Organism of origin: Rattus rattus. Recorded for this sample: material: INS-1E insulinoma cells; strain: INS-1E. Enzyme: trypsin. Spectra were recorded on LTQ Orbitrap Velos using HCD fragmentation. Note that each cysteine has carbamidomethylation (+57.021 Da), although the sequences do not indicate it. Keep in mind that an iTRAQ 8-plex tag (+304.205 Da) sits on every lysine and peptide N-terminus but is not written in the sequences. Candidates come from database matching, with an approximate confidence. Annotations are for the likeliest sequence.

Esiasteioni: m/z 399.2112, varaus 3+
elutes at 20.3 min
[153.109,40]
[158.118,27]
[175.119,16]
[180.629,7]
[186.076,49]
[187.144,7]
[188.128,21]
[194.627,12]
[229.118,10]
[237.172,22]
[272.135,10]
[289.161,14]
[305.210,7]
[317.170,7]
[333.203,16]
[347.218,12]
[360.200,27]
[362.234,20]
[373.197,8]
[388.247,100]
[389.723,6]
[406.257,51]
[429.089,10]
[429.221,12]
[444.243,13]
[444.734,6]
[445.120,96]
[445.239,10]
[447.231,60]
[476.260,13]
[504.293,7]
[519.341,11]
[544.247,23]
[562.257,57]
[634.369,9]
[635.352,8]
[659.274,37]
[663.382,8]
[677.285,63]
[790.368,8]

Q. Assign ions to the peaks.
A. 175.119 y1 +R | 289.161 y2 +N | 360.200 y3 +A | 447.231 y4 +S | 562.257 y5 +D | 677.285 y6 +D | 790.368 y7 +L | 406.257 b1 +T | 519.341 b2 +L | 634.369 b3 +D | 272.135 y2-NH3 | 429.221 y4-H2O | 544.247 y5-H2O | 659.274 y6-H2O | 229.118 int. LD | 305.210 tag ion

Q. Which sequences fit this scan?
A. TLDDSANR
Est. probability: 0.99